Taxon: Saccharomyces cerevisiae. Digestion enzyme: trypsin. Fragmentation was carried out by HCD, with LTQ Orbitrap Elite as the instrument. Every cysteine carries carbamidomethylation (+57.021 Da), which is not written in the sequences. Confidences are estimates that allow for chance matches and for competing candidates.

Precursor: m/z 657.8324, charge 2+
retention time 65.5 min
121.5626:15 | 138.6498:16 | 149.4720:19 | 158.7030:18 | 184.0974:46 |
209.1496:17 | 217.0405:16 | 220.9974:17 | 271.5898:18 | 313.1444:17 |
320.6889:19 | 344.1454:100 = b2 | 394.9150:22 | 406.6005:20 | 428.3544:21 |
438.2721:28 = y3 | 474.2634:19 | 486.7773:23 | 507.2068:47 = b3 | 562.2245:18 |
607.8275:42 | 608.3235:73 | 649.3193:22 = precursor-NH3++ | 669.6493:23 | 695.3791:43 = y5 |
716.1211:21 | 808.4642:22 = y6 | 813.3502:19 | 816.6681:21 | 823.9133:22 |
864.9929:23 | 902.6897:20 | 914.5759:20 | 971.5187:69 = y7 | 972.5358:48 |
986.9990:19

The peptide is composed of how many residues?
9 residues.

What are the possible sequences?
  DK(succ)YIQEYKK (very likely)

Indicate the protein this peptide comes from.
ARS-binding factor 2, mitochondrial (ABF2, Q02486), residues 163 to 171.

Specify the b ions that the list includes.
b2 and b3.

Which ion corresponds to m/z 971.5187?
The peak at m/z 971.5187 is y7: the last 7 residues (YIQEYKK), charge 1+.